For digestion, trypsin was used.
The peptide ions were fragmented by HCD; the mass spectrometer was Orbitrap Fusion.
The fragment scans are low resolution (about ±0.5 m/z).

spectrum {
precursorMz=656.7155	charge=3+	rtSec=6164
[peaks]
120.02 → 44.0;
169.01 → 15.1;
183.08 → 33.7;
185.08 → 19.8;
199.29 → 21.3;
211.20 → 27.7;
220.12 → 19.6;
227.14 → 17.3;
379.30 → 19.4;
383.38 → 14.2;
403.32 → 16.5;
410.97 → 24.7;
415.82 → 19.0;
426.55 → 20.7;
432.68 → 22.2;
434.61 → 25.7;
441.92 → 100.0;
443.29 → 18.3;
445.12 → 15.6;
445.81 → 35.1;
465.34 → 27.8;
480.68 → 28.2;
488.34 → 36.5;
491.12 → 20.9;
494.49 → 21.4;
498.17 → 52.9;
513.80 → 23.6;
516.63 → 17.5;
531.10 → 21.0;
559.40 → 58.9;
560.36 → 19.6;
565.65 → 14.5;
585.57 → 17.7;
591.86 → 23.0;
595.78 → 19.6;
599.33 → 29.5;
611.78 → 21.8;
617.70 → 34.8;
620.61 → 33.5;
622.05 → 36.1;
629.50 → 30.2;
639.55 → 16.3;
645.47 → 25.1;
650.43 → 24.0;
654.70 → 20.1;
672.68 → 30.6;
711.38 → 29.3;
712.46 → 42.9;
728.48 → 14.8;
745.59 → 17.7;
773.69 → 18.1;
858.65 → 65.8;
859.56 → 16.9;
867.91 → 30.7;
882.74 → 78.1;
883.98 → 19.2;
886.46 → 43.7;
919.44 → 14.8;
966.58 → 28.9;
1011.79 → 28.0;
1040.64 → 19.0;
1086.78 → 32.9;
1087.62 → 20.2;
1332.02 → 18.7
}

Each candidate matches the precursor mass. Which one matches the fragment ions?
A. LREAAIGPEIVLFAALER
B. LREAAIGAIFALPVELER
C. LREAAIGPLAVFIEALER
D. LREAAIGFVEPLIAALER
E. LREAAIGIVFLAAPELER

D, sequence LREAAIGFVEPLIAALER. b and y ions matched in the spectrum: 6 for A, 4 for B, 5 for C, 12 for D and 4 for E.

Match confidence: 99%
Ions assigned: 120.02 immonium F, 441.92 y8^2, 488.34 y4, 559.40 y5, 560.36 y5 M+1, 629.50 y11^2, 672.68 y6, 711.38 b7, 858.65 b8, 859.56 b8 M+1, 882.74 y8, 1011.79 y9, 1086.78 b10, 1087.62 b10 M+1